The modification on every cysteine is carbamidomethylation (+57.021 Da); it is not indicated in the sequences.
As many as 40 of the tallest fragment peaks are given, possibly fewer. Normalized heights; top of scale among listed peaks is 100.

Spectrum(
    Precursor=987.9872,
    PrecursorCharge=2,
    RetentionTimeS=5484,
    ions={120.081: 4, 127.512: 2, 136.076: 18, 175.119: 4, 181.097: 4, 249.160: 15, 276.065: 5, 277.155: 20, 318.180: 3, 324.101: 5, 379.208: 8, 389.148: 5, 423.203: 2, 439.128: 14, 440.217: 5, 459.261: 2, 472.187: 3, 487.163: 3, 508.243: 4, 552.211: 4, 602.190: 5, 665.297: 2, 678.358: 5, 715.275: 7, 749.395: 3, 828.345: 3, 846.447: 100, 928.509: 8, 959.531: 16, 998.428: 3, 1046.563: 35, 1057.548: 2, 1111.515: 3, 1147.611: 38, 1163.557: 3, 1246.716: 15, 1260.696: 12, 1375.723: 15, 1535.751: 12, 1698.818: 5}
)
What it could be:
#1 LYYCDLTSLPAGLEGFR, probability 99%
Molecular formula: C90H135N21O27S; Monoisotopic mass: 1973.9557 Da; Precursor mass error: +2.1 ppm; Bonds covered: 12 of 16; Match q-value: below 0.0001; Order taken from the database: L1-Y2, G12-E14, G15-F16
Assigned peaks:
175.12 y1
379.21 y3
678.36 y6
749.40 y7
846.45 y8
959.53 y9
1046.56 y10
1147.61 y11
1260.70 y12
1375.72 y13
1535.75 y14
1698.82 y15
277.16 b2
440.22 b3
715.28 b5
998.43 b8-H2O
1111.52 b9-H2O
249.16 a2
276.07 int(CD)
324.10 int(YC)
389.15 int(CDL)
439.13 int(YCD)
487.16 int(YYC)
552.21 int(YCDL)
602.19 int(YYCD)
120.08 immonium F
136.08 immonium Y

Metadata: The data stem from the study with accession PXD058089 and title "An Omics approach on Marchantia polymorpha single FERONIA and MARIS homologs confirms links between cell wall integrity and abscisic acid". The sample analysed here came from Marchantia polymorpha. Sample details: run type: fraction series; material: thallus with rhizoids; pooled conditions: Tak-1, Tak-2, Mpfer-1, Mpmri-1; extract: strong cation exchange fractionation; fraction: SCX fraction 8. Digestion was done with trypsin. Instrument = Q Exactive Plus; fragmentation = HCD.